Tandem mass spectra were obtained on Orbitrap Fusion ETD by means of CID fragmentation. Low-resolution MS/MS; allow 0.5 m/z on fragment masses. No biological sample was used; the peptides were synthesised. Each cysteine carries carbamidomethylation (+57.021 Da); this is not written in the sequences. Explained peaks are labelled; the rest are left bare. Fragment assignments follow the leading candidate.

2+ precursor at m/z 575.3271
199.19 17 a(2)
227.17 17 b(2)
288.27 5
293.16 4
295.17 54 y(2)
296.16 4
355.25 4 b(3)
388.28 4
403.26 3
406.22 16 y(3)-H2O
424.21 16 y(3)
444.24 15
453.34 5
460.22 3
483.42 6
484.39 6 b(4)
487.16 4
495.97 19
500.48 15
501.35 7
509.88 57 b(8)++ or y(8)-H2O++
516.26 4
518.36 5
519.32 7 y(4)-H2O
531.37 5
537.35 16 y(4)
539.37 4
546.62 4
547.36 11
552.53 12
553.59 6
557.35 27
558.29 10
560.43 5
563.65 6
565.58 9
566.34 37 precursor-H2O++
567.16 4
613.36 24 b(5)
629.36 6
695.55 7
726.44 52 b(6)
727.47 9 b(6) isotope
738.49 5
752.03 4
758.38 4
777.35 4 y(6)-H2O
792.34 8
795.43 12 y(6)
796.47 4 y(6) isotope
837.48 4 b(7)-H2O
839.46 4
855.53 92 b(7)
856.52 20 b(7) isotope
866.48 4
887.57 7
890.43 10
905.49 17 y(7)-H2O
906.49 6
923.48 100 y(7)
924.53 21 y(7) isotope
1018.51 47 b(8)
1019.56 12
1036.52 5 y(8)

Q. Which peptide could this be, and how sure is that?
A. IIKEEIEYL - 0.99